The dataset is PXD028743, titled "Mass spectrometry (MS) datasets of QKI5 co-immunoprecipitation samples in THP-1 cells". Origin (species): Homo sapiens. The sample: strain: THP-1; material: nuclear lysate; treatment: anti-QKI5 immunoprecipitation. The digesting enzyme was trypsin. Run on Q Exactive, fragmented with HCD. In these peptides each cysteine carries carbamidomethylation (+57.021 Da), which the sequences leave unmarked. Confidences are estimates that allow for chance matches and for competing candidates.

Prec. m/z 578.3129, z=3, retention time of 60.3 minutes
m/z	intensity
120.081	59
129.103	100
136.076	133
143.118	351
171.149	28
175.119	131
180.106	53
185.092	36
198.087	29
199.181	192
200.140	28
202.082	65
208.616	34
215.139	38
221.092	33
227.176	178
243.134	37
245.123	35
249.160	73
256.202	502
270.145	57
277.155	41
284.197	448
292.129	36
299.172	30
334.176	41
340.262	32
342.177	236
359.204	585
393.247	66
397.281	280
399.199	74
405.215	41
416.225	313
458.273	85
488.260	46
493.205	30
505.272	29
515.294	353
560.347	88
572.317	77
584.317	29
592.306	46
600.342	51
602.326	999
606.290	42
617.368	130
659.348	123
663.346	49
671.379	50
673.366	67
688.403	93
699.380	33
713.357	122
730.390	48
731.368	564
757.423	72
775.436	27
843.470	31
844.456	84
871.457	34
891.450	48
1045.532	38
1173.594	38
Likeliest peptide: RLIYAASS(+27.99)LQSGVPSR
Match confidence: more likely than not
Next best: RLIYAAS(+27.99)SLQSGVPSR, less likely
Positional isomers that this scan does not fully resolve.
Taxon: Homo sapiens | Measured neutral mass: 1731.917 Da
Ion assignments under the best match: 136.076: imm. Y | 175.119: y1 | 180.106: y3^2 | 185.092: internal PS | 199.181: internal LI-CO | 227.176: internal LI | 245.123: y2-NH3 | 249.160: internal IY-CO | 277.155: internal IY | 342.177: y3-NH3 | 359.204: y3 | 458.273: y4 | 515.294: y5 | 572.317: p-H2O^3 | 584.317: y6-H2O | 602.326: y6 | 713.357: y7-NH3 | 730.390: y7 | 843.470: y8 | 1045.532: y10